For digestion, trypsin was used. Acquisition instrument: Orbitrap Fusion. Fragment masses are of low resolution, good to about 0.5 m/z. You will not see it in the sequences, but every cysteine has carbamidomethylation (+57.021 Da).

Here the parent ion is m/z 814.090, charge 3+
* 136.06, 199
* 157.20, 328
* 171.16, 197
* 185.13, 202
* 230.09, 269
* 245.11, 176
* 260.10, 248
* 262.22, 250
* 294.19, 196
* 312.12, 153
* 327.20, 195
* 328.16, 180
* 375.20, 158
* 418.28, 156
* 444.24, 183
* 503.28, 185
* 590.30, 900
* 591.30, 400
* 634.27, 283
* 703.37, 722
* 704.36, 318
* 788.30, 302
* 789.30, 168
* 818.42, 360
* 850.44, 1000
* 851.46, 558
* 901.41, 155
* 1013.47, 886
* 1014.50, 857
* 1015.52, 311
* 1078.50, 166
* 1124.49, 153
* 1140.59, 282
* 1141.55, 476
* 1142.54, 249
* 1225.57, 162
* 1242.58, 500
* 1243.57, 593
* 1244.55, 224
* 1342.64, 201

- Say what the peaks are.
  262.22 = y2, 375.20 = y3, 503.28 = y4, 590.30 = y5, 703.37 = y6, 850.44 = y7, 1013.47 = y8, 1141.55 = y9, 1242.58 = y10, 185.13 = b2, 444.24 = b4, 788.30 = b7, 245.11 = y2-NH3, 1225.57 = y10-NH3, 157.20 = a2 or y1-H2O, 1124.49 = y9-NH3 or b20-H2O 2+, 136.06 = imm Y, 591.30 = y5 13C, 704.36 = y6 13C, 789.30 = b7 13C, 851.46 = y7 13C, 1142.54 = y9 13C

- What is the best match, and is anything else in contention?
  AIMQSEQPTLVTQYFLSQLSR 99%

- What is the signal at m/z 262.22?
  Peak m/z 262.22 -> y2: the last 2 residues (SR), charge 1+.